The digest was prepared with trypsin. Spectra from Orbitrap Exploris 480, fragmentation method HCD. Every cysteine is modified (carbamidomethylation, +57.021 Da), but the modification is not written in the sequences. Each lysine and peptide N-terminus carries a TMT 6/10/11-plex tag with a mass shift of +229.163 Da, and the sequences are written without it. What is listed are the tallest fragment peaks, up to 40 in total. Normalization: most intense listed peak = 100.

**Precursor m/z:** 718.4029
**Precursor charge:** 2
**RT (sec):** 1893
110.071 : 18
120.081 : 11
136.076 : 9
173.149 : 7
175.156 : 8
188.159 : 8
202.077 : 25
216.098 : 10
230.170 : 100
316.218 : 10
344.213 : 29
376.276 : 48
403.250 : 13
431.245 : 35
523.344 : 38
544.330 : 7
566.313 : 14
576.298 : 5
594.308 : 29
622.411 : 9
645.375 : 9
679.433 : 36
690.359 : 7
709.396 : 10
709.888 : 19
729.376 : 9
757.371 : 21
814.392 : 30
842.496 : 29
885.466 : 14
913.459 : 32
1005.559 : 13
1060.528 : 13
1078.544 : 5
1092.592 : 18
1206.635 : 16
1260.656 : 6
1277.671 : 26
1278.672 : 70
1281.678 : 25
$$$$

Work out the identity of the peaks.
y1 376.28, y2 523.34, y3 622.41, y4 679.43, y5 842.50, y6 1005.56, y7 1092.59, b1 344.21, b2 431.25, b3 594.31, b4 757.37, b5 814.39, b6 913.46, b7 1060.53, b3-H2O 576.30, a1 316.22, a2 403.25, a3 566.31, a4 729.38, a6 885.47, prec-H2O 2+ 709.40, prec-NH3 2+ 709.89, immonium F 120.08, immonium Y 136.08, tag ion 230.17

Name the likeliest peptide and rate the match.
NSYYGVFK (high, 99%)

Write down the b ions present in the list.
b1, b2, b3, b4, b5, b6 and b7.